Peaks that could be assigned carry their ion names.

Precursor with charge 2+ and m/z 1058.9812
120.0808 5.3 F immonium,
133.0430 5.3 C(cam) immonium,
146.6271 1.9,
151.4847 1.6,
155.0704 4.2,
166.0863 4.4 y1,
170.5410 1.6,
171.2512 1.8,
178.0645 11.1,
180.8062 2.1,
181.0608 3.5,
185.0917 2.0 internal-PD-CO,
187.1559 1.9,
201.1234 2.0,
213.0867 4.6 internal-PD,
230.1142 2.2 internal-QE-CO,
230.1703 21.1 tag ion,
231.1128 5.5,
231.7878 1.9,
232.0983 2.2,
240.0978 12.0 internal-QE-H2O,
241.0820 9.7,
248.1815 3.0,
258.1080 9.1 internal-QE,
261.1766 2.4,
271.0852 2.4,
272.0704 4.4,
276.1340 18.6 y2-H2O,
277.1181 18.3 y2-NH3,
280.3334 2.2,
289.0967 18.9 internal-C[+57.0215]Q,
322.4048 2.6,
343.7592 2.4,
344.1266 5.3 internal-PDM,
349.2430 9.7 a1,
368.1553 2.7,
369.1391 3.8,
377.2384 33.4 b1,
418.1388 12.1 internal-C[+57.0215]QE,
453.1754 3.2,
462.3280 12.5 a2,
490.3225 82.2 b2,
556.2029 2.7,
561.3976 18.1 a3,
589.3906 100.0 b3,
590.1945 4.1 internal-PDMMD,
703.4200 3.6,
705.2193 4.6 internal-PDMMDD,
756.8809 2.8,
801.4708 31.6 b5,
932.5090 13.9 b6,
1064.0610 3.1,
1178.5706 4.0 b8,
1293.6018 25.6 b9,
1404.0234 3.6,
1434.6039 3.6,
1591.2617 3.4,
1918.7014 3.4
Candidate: [+229.1629]-FLVPDMMDDIC[+57.0215]QEQF (prob. 0.99)
Calculated mass: 2115.9518 Da
Mass error: -1.9 ppm
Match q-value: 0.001
Protein's organism: Homo sapiens

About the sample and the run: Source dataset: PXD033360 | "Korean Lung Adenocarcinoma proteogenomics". The origin of the sample is Homo sapiens. Enzymatic digestion was performed using trypsin. Instrument used: Q Exactive. Fragmentation used: HCD.